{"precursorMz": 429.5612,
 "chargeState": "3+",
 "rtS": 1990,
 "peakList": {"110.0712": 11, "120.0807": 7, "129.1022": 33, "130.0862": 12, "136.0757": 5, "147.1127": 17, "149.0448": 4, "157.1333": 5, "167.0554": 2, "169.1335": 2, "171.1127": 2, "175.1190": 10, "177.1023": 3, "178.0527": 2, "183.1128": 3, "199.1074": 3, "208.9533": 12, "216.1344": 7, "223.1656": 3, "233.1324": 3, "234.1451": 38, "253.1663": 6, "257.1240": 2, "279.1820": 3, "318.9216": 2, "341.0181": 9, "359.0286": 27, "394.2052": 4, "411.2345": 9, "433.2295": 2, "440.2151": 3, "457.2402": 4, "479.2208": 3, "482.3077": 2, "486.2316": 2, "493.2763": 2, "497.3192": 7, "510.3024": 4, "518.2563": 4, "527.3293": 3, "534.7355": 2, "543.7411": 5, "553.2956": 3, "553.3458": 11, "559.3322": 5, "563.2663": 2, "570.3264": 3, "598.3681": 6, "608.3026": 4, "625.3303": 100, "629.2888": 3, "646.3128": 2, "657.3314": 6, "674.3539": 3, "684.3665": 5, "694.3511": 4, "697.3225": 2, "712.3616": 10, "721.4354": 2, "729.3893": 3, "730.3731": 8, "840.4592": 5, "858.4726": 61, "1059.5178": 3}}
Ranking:
- KVDNLAQDGAQK [90%]
Molecular formula: C53H91N17O20
Share of listed intensity explained: 16%
Bond coverage: 6 of 11
Order not shown by the fragments: K1-V2, D3-N4, D8-Q11
Peak annotations: 129.1022 y1-H2O; 130.0862 y1-NH3; 147.1127 y1; 440.2151 b4-NH3; 457.2402 b4; 518.2563 y5; 553.2956 b5-NH3; 570.3264 b5; 629.2888 y6-NH3; 646.3128 y6; 1059.5178 y10

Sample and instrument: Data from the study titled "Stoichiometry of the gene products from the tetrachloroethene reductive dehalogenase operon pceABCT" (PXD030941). Enzyme: trypsin. Instrument for these spectra: Orbitrap Exploris 480.